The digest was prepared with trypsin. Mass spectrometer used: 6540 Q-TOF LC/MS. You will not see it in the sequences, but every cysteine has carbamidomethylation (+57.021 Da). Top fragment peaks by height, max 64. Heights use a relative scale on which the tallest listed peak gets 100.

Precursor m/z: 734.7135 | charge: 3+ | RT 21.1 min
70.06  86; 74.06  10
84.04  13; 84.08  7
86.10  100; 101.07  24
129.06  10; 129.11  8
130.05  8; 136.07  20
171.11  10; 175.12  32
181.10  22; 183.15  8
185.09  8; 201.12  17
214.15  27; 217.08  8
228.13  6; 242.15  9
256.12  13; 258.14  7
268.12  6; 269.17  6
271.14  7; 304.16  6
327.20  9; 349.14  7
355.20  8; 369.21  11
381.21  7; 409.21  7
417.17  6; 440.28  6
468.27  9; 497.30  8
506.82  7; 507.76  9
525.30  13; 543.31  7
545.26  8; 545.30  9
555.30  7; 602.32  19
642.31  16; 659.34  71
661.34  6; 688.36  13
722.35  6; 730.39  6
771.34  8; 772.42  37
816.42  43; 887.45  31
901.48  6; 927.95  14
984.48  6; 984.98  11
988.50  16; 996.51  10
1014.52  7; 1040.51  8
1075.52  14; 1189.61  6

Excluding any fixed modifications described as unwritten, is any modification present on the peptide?
No modification to report.

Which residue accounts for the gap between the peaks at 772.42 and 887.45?
The spacing of 115.03 matches aspartate (D), whose residue mass is 115.03.

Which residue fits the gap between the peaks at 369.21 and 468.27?
The observed gap, 99.06, agrees with the residue mass of valine (V), 99.07.

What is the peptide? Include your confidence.
IPSAVGYQPTLSTDLGGLQER, probability 99%

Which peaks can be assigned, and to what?
70.06 immonium P, 74.06 immonium T, 84.04 immonium E-H2O, 86.10 immonium L/I, 101.07 immonium Q, 136.07 immonium Y, 171.11 internal-AV, 175.12 y1, 183.15 a2, 201.12 internal-LS, 214.15 internal-LQ-CO, 217.08 internal-TD, 242.15 internal-LQ, 304.16 y2, 355.20 internal-PSAV, 369.21 b4, 440.28 a5, 468.27 b5, 497.30 a6, 525.30 b6, 545.30 y4, 602.32 y5, 642.31 y6-NH3, 659.34 y6, 688.36 b7, 772.42 y7, 816.42 b8, 887.45 y8, 988.50 y9, 996.51 y19 2+, 1014.52 b10, 1075.52 y10